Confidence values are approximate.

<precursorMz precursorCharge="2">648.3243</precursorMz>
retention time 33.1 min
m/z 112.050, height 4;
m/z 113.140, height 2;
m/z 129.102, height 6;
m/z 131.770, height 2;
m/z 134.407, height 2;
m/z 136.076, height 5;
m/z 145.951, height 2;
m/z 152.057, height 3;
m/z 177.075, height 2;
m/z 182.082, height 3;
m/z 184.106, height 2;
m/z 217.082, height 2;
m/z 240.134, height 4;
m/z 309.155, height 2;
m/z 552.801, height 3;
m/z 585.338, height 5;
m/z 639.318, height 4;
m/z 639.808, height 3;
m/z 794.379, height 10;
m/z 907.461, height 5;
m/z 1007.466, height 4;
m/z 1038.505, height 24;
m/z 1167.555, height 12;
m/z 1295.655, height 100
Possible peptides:
- KEMIAQQREY (confidence 0.99)
Mods: none | Chemical formula: C55H90N16O18S | Theoretical neutral mass: 1294.6340 Da | Share of listed intensity explained: 34% | Bonds covered: 5 of 9 | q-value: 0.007 | Precursor neutral mass: 1294.634 Da | Stretches of unproven order: A5-E9
Annotation:
m/z 112.050, height 4, ion n/a;
m/z 113.140, height 2, ion n/a;
m/z 129.102, height 6, ion n/a;
m/z 131.770, height 2, ion n/a;
m/z 134.407, height 2, ion n/a;
m/z 136.076, height 5, ion immonium Y;
m/z 145.951, height 2, ion n/a;
m/z 152.057, height 3, ion n/a;
m/z 177.075, height 2, ion n/a;
m/z 182.082, height 3, ion y1;
m/z 184.106, height 2, ion n/a;
m/z 217.082, height 2, ion n/a;
m/z 240.134, height 4, ion b2-H2O;
m/z 309.155, height 2, ion n/a;
m/z 552.801, height 3, ion n/a;
m/z 585.338, height 5, ion n/a;
m/z 639.318, height 4, ion prec-H2O++;
m/z 639.808, height 3, ion prec-NH3++;
m/z 794.379, height 10, ion y6;
m/z 907.461, height 5, ion y7;
m/z 1007.466, height 4, ion n/a;
m/z 1038.505, height 24, ion y8;
m/z 1167.555, height 12, ion y9;
m/z 1295.655, height 100, ion n/a

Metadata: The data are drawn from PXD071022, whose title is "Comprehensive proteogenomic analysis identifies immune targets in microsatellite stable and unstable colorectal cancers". The origin of the sample is Homo sapiens. Sample conditions: material: primary tumor tissue (sigmoid colon); clinical group: colon adenocarcinoma; extract: HLA class I peptides (W6/32 immunoprecipitation). Take into account that no protease digestion was applied to these peptides. Measured on Orbitrap Ascend.